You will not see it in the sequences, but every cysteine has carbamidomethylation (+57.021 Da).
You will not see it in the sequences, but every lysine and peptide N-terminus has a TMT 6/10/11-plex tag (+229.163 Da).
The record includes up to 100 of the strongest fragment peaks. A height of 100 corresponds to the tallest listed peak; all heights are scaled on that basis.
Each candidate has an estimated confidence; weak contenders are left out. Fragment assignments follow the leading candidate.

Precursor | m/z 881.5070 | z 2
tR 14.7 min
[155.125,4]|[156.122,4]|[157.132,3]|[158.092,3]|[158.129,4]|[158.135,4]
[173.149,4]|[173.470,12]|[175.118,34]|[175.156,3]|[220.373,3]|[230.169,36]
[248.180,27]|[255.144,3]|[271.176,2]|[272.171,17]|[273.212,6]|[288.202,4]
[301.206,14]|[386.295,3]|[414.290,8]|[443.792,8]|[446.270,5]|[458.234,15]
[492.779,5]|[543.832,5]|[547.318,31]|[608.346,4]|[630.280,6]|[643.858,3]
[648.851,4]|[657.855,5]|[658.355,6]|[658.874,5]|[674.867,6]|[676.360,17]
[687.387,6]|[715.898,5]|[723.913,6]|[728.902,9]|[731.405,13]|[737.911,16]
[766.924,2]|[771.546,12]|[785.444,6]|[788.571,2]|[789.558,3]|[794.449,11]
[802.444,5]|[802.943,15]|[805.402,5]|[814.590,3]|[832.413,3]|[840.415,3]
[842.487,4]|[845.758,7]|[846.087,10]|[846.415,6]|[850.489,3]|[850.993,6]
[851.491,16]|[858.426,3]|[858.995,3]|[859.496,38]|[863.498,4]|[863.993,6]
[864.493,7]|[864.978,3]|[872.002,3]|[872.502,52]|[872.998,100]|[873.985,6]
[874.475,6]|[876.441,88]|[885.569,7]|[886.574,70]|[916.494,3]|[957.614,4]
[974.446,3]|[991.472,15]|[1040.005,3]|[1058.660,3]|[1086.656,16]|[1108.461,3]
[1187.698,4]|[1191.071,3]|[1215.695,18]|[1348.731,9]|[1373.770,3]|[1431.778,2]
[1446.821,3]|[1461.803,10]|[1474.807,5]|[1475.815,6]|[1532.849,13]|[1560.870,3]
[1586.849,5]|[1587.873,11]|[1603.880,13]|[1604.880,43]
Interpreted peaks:
ion	m/z
y1 +R	175.118
y2 +I	288.202
y4 +GT	446.270
y5 +T	547.318
y6 +E	676.360
y7 +E	805.402
y8 +A	876.441
y9 +D	991.472
y10 +K	1348.731
y10^2	674.867
y11 +L	1461.803
y11^2	731.405
b1 +A	301.206
b2 +L	414.290
b3 +K	771.546
b4 +D	886.574
b5 +A	957.614
b6 +E	1086.656
b6^2	543.832
b7 +E	1215.695
b7^2	608.346
b8^2 +T	658.874
b9 +G	1373.770
b9^2	687.387
b10 +T	1474.807
b10^2	737.911
b11^2 +I	794.449
y1-NH3	158.092
y2-NH3	271.176
y6-H2O	658.355
y8-H2O	858.426
y9-NH3	974.446
b10-H2O^2	728.902
b11-H2O^2	785.444
a1	273.212
a2	386.295
a6	1058.660
a7	1187.698
a10	1446.821
precursor-H2O^2	872.502
precursor-NH3^2	872.998
whole tag	230.169
b10 isotope	1475.815
Best hit: ALKDAEETGTIR
Match confidence: 0.99
Chemical formula: C70[13C]8H134N18[15N]2O25
Calculated mass: 1761.0038 Da
Cleavages seen: 11 of 11
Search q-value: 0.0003
Taxon: Chaetomium thermophilum
Neutral mass: 1760.999 Da

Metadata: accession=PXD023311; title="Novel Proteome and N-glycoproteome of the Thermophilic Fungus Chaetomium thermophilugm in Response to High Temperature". Sampled organism(s): Thermochaetoides thermophila. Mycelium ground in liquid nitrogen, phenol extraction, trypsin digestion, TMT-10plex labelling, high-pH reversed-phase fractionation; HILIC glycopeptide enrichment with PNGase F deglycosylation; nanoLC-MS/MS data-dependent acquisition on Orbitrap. Protease for the digest: trypsin. Precursors were fragmented using HCD; instrument: Q Exactive Plus.